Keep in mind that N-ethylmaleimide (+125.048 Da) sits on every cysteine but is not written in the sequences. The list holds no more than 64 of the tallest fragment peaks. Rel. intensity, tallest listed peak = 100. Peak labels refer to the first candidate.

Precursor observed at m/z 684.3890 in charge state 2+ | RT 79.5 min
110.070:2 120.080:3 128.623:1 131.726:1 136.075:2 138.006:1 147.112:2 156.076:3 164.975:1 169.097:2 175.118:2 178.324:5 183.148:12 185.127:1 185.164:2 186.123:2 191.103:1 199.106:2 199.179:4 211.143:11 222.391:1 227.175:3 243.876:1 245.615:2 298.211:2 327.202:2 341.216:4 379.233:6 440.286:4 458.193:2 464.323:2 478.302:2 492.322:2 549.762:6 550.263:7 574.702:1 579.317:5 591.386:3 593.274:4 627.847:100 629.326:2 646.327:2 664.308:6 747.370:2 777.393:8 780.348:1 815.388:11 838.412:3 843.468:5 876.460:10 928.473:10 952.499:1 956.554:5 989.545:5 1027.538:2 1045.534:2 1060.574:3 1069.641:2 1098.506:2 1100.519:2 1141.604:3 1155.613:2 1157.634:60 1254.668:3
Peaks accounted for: {"169.097": "internal PA", "175.118": "y1+", "183.148": "a2+", "185.127": "internal AI", "211.143": "b2+", "379.233": "b4+", "464.323": "a5+", "478.302": "internal PPAIV", "492.322": "b5+", "579.317": "y11++", "591.386": "b6+", "593.274": "y5+", "627.847": "y12++", "664.308": "y6+", "777.393": "y7+", "876.460": "y8+", "989.545": "y9+", "1060.574": "y10+", "1157.634": "y11+"}
Peptide: IPPAIVLAAEMSR 99%
Elemental formula: C61H106N16O17S; Precursor mass error: -0.6 ppm; Matched intensity: 66%; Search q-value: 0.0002; Observed mass: 1366.763 Da; Order taken from the database: A9-S12

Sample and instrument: Species listed for the study: Yarrowia lipolytica and Rhodotorula toruloides. Conditions of this sample: strain: IFO0880; material: cells; method: label-free data-dependent acquisition, Orbitrap Fusion Lumos. The protein sample was treated with trypsin for digestion. Fragmentation: HCD.